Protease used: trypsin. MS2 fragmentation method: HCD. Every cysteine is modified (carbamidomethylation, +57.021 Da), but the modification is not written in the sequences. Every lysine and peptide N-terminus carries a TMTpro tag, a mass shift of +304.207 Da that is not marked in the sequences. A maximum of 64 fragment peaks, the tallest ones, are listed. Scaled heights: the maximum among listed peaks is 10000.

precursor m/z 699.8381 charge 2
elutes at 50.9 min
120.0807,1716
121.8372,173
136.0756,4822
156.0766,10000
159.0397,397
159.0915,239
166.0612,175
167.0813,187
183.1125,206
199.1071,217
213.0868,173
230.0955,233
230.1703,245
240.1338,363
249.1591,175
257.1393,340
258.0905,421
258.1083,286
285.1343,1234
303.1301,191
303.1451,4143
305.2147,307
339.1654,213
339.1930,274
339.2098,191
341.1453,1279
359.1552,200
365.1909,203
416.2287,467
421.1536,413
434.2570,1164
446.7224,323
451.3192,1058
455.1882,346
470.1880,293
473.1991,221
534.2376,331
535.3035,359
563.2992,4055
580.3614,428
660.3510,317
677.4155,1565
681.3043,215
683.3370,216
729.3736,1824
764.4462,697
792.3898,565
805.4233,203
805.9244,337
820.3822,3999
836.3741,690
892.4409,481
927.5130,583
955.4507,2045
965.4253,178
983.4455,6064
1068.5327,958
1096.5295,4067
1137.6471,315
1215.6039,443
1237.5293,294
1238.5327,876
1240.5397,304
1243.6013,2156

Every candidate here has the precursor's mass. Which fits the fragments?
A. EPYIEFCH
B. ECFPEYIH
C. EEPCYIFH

C; EEPCYIFH. Matched b and y fragment ions: 4 for A, 4 for B and 12 for C.

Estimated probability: 99%
Peaks accounted for: 156.0766 y1; 983.4455 b5; 136.0756 immonium Y; 303.1451 y2; 1096.5295 b6; 563.2992 b2; 820.3822 b4; 1243.6013 b7; 955.4507 a5; 120.0807 immonium F; 285.1343 y2-H2O; 434.2570 b1; 1068.5327 a6; 836.3741 y6; 792.3898 a4; 416.2287 y3; 1215.6039 a7; 258.0905 int. PC; 421.1536 int. PCY; 535.3035 a2; 534.2376 int. PCYI; 660.3510 b3; 305.2147 tag ion; 230.0955 int. PC-CO; 681.3043 int. PCYIF; 965.4253 y7